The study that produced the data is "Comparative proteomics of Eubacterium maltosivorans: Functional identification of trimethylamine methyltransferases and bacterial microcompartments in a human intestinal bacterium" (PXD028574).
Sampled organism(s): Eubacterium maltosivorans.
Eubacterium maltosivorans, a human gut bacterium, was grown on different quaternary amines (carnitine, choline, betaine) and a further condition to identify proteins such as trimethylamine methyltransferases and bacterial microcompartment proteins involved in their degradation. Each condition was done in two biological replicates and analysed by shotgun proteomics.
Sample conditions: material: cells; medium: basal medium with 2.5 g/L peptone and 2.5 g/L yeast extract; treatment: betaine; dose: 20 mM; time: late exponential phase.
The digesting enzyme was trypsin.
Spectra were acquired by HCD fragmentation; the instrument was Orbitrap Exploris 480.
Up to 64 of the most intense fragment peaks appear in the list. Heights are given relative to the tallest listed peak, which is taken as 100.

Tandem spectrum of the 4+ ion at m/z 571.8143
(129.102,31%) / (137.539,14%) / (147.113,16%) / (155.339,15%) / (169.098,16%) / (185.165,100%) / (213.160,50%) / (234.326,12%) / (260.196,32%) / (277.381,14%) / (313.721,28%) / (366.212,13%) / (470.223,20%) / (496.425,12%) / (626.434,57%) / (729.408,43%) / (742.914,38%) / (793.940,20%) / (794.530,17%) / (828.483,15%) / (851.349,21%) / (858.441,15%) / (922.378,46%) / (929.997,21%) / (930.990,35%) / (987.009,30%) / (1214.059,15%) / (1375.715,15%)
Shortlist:
* IVVNGSETGTEKLQVPEKDIK, 0.90
PTMs: none
Molecular formula: C99H170N26O35
Error: -1.8 ppm
Explained intensity: 52%
From protein: V-type ATP synthase subunit E (CPZ25_003365, A0A4P9C4W3)
Protein positions: 108-128
Observed mass: 2283.228 Da
Ion assignments: y1-H2O (129.102), y1 (147.113), a2 (185.165), b2 (213.160), y2 (260.196), internal PEKD (470.223), y6 (729.408), y13++ (742.914), y7 (828.483), y17++ (929.997), y18++ (987.009)